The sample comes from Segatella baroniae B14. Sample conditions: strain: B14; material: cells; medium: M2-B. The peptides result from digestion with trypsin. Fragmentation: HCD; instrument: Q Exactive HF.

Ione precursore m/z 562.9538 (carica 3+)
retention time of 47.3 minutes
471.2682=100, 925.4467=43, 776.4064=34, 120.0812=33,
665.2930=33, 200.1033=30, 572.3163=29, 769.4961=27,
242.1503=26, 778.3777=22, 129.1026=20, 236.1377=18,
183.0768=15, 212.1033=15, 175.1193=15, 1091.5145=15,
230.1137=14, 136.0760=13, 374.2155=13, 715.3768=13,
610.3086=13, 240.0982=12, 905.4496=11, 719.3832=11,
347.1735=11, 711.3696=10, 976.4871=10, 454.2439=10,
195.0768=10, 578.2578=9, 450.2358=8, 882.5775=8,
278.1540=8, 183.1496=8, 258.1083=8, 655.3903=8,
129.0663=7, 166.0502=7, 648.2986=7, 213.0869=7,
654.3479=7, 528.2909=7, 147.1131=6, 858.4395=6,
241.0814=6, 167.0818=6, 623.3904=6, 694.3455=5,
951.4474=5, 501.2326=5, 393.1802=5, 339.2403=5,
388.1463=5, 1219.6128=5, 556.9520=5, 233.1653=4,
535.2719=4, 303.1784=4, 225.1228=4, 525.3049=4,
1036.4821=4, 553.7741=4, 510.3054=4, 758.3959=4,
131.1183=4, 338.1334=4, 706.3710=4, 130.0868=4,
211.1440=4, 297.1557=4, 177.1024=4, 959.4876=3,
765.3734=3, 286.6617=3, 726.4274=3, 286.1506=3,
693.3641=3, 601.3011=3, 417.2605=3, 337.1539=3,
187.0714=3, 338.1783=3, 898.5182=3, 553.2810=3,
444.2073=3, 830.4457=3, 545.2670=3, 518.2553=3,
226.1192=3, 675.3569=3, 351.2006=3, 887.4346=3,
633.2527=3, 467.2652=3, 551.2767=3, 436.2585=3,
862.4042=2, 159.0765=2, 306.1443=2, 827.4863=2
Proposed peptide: QEPLKDAEGFTPAQR, confident
Molecular formula: C73H115N21O25; Monoisotopic mass: 1685.8373 Da; Matched intensity: 51%; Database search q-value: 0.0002; Protein match: Endopeptidase PepO (pepO, D8DUH8); Taxon: Segatella baroniae; Precursor neutral mass: 1685.840 Da; Order not shown by the fragments: Q1-E2, P3-L4
Peaks accounted for:
175.1193 y(1) +R
303.1784 y(2) +Q
374.2155 y(3) +A
471.2682 y(4) +P
236.1377 y(4)^2+
572.3163 y(5) +T
286.6617 y(5)^2+
719.3832 y(6) +F
776.4064 y(7) +G
905.4496 y(8) +E
976.4871 y(9) +A
1091.5145 y(10) +D
1219.6128 y(11) +K
610.3086 y(11)^2+
715.3768 y(13)^2+ +PL
258.1083 b(2) +QE
711.3696 b(6)
286.1506 y(2)-NH3
454.2439 y(4)-NH3
758.3959 y(7)-H2O
887.4346 y(8)-H2O
601.3011 y(11)-H2O^2+
706.3710 y(13)-H2O^2+
240.0982 b(2)-H2O
241.0814 b(2)-NH3
337.1539 b(3)-H2O
338.1334 b(3)-NH3
450.2358 b(4)-H2O
693.3641 b(6)-H2O
694.3455 b(6)-NH3
765.3734 b(7)-NH3
951.4474 b(9)-NH3
230.1137 a(2)
556.9520 precursor-H2O^3+
159.0765 int DA-CO
183.1496 int PL-CO
187.0714 int DA
211.1440 int PL
297.1557 int PAQ
306.1443 int GFT
339.2403 int PLK
444.2073 int KDAE
525.3049 int PLKDA
654.3479 int PLKDAE
120.0812 immonium F
Looks chimeric with: AQFLSGQDMK (2+), giving y(1) 147.1131, b(2) 200.1033, y(2) 278.1540, b(3) 347.1735, y(3) 393.1802, y(5) 578.2578, y(6) 665.2930, y(7) 778.3777, y(8) 925.4467